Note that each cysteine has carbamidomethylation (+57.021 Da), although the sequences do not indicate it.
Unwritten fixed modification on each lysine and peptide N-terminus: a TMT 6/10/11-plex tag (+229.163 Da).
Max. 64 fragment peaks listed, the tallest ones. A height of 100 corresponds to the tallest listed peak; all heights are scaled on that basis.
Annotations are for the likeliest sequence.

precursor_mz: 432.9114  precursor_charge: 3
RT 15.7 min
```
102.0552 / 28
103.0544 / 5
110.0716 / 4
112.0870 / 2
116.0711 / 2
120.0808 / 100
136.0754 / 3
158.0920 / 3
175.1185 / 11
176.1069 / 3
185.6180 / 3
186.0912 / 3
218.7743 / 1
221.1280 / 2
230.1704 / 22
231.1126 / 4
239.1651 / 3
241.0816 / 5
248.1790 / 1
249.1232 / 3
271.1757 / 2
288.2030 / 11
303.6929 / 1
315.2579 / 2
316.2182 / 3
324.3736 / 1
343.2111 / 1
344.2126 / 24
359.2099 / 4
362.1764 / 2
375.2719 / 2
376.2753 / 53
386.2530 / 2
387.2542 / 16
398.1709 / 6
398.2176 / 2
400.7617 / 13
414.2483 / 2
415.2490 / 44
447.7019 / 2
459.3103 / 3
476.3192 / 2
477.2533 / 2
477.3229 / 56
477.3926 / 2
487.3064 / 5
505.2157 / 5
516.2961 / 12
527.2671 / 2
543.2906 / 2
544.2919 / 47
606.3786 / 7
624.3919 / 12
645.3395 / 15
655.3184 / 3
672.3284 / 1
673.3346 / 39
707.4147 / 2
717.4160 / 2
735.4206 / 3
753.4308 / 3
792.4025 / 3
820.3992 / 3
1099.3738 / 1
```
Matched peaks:
102.0552	E immonium
120.0808	F immonium
221.1280	int(FT-CO)
230.1704	whole tag
231.1126	int(FT-H2O)
239.1651	y2 2+
249.1232	int(FT)
303.6929	y3-H2O 2+
316.2182	a1
344.2126	b1
376.2753	y1
387.2542	a2
415.2490	b2
459.3103	y2-H2O
477.3229	y2
516.2961	a3
527.2671	b3-NH3
544.2919	b3
606.3786	y3-H2O
624.3919	y3
645.3395	a4
655.3184	b4-H2O
673.3346	b4
735.4206	y4-H2O
753.4308	y4
792.4025	a5
820.3992	b5
Top candidate: NAEEFTK
Assignment confidence: very high, 99%
Modified residues: only the fixed ones
Elemental formula: C52[13C]8H95N11[15N]2O18
Monoisotopic mass: 1295.7127 Da
Share of listed intensity explained: 81%
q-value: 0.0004
Neutral mass: 1295.712 Da
Residues the ladder does not order: none

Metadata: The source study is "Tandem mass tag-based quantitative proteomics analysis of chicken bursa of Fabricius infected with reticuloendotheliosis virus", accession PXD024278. The biological source of the sample is Gallus gallus. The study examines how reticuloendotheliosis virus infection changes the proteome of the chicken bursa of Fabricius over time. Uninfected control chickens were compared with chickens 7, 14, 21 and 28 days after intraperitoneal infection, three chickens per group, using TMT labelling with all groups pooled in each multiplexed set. Bursa ground in liquid nitrogen, TCA/acetone precipitation, SDS lysis, trypsin digestion, TMT labelling and pooling, high-pH reversed-phase fractionation into 6 fractions; nanoLC (EASY-nLC 1000) Q Exactive Plus DDA. Recorded for this sample: strain: specific-pathogen-free chicken; material: bursa of Fabricius; fraction: 5. Digested with trypsin. The spectra come from Q Exactive Plus, and fragmentation was by HCD.